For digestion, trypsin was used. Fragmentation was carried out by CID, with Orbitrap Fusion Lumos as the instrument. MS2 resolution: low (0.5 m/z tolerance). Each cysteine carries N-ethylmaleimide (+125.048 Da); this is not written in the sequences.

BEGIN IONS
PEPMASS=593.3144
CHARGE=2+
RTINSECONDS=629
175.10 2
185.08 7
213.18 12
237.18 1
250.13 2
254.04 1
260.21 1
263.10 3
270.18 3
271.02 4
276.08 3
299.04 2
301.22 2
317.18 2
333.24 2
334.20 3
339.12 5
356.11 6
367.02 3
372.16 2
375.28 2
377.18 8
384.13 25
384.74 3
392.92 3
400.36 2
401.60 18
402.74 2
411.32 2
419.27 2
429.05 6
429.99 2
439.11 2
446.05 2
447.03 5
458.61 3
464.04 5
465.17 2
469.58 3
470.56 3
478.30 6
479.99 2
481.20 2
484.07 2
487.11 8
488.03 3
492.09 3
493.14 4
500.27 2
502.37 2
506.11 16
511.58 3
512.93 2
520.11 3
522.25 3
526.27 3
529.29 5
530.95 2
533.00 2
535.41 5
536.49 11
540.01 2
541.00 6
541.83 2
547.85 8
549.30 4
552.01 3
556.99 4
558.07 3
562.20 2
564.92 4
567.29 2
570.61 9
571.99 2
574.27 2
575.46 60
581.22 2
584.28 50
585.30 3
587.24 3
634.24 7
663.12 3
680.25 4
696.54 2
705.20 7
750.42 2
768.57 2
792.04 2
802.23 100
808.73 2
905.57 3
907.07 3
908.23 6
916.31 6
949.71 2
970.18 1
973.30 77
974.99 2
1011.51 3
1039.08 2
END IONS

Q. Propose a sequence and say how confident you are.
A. IVGNPAQETTR - almost certain, 99%

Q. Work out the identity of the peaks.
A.
185.08 a(2)
213.18 b(2)
270.18 b(3)
276.08 y(2)
356.11 a(4)
367.02 b(4)-NH3
377.18 y(3)
384.13 b(4)
401.60 y(7)++
481.20 b(5)
487.11 y(9)++
506.11 y(4)
536.49 y(10)++
584.28 p-H2O++
634.24 y(5)
680.25 b(7)
705.20 y(6)
802.23 y(7)
916.31 y(8)
973.30 y(9)
1011.51 b(10)

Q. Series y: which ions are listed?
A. y2, y3, y4, y5, y6, y7, y8, y9 and y10.

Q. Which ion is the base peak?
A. m/z 802.23, ion y(7), the last 7 residues (PAQETTR), charge 1+.